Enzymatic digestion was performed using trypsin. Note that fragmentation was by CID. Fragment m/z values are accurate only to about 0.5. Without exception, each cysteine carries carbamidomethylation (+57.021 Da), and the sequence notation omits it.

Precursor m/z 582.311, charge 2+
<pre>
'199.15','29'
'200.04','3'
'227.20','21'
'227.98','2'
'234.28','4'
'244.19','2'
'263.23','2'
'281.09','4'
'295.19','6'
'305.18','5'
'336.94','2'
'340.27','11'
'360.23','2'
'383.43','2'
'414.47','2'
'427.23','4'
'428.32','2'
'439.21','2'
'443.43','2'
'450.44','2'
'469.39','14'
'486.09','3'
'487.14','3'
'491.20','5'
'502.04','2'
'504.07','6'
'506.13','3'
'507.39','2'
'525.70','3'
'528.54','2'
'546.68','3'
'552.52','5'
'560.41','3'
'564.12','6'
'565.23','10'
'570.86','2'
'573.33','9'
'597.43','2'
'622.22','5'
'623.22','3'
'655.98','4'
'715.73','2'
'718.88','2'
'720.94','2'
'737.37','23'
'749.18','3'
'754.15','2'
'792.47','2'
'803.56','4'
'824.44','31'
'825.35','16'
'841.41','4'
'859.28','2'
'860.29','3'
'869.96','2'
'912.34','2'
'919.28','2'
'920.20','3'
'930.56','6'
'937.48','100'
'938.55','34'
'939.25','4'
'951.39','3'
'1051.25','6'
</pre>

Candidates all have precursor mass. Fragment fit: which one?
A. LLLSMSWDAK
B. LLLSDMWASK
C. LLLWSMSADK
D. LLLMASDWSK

B, which is LLLSDMWASK. Compare the matched b and y ions: 8 for A, 14 for B, 6 for C and 9 for D.

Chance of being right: 0.99
Assignments:
a2 199.15
b2 227.20
y2 234.28
y3 305.18
b3 340.27
b4 427.23
y8^2+ 469.39
y4 491.20
precursor-H2O^2+ 573.33
y5 622.22
y5 iso1 623.22
y6 737.37
y7 824.44
y7 iso1 825.35
b7-H2O 841.41
b8 930.56
y8 937.48
y8 iso1 938.55